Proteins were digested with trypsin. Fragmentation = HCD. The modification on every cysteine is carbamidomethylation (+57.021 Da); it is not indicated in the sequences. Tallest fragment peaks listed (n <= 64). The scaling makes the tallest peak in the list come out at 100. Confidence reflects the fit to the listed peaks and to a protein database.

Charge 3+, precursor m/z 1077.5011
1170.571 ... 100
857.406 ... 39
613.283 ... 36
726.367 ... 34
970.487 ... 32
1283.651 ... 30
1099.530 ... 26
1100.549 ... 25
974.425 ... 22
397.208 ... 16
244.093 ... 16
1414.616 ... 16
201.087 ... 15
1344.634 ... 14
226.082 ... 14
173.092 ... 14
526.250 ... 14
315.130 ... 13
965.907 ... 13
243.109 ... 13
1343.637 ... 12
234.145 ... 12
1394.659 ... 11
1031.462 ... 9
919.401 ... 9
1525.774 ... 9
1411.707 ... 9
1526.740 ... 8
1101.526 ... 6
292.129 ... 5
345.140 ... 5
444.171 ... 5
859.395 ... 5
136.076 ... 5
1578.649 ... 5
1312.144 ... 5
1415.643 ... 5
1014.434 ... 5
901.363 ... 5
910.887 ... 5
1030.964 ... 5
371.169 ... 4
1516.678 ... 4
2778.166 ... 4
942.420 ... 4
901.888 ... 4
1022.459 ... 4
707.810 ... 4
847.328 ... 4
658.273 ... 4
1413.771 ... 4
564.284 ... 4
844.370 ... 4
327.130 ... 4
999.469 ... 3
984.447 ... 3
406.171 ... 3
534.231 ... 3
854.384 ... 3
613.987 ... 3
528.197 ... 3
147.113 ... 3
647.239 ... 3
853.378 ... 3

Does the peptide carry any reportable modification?
Yes. What should be reported: oxidation on M12.

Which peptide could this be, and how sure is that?
AENETGNMAIHM(ox)VYQNQIAELMLSEYSK (confidence 98%)

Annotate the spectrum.
1170.571 y10, 857.406 y7, 613.283 y5, 726.367 y6, 970.487 y8, 1283.651 y11, 1099.530 y9, 974.425 b17²⁺, 397.208 y3, 244.093 int EN, 1414.616 b13, 201.087 b2, 226.082 int EN-H2O, 173.092 a2, 526.250 y4, 315.130 b3, 965.907 b17-NH3²⁺, 243.109 int QN, 1343.637 y23²⁺, 234.145 y2, 1031.462 b10, 1525.774 y13, 1411.707 y12, 292.129 int YQ, 345.140 int NET, 444.171 b4, 136.076 Imm-Y, 1014.434 b10-NH3, 1030.964 b18²⁺, 371.169 int QNQ, 901.888 b16-NH3²⁺, 1022.459 b18-NH3²⁺, 707.810 b13²⁺, 847.328 b8, 658.273 b12²⁺, 844.370 b15-H2O²⁺, 327.130 int NET-H2O, 406.171 int YQN, 534.231 int YQNQ, 528.197 b5-NH3, 147.113 y1, 853.378 b15²⁺

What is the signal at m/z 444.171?
The signal at m/z 444.171 is annotated b4: the first 4 residues (AENE), charge 1+.

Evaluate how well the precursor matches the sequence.
Referenced to the computed m/z of 1077.4983, the error is +2.6 ppm.

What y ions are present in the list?
y1, y2, y3, y4, y5, y6, y7, y8, y9, y10, y11, y12, y13 and y23.

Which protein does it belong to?
Rho GTPase-activating protein 15 (ARHGAP15, Q53QZ3), residues 441 to 468.